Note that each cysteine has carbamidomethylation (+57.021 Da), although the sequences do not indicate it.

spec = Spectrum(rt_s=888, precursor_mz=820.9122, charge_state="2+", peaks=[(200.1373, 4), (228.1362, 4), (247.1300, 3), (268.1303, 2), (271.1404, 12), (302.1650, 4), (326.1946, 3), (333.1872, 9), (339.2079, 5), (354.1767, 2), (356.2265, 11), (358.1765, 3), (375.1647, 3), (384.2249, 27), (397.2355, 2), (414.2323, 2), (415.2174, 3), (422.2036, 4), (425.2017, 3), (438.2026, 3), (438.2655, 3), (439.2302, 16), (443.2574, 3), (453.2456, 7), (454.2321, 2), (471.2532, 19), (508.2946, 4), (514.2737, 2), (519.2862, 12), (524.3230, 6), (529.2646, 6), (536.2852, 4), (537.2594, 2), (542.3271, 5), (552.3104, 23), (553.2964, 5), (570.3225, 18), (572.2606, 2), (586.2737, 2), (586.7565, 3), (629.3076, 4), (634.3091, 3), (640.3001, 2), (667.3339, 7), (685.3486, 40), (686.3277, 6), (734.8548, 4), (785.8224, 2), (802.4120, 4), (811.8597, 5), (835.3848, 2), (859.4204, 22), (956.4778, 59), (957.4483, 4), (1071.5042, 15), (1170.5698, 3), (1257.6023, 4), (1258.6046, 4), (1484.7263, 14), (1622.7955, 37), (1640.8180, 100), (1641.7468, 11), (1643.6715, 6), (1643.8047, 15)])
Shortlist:
#1 GVNISVDPGPADSVSAR (firm)
Calculated mass: 1639.8166 Da; Mass error: -4.1 ppm; Protein match: Type II and III secretion system protein (Amuc_1638, B2UM14); Position in protein: 297-313; Species: Akkermansia muciniphila; Neutral mass: 1639.810 Da
Explained peaks: 1640.8180 parent, 956.4778 y10, 685.3486 b7, 384.2249 b4, 552.3104 b6-H2O, 859.4204 y9, 471.2532 b5, 570.3225 b6, 1071.5042 y11, 1484.7263 y15, 519.2862 y5, 271.1404 b3, 356.2265 a4, 333.1872 y3, 453.2456 b5-H2O, 667.3339 b7-H2O, 553.2964 b6-NH3, 542.3271 a6, 629.3076 y13^2+, 1258.6046 y13 M+1, 1257.6023 y13, 415.2174 int. ISVD, 634.3091 y6, 443.2574 a5, 1170.5698 y12, 414.2323 int. VNIS, 454.2321 b5-NH3

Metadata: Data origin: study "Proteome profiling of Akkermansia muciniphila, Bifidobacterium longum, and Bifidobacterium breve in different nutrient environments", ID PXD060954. The sample was taken from Akkermansia muciniphila ATCC BAA-835. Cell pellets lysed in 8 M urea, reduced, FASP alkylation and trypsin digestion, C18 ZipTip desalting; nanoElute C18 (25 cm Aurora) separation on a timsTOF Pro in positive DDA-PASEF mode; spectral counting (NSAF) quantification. Sample conditions: strain: ATCC BAA-835; treatment: monoculture; medium: BHI base medium; material: cell pellet; time: 24 h. The proteins underwent trypsin digestion. The mass spectrometer was timsTOF Pro.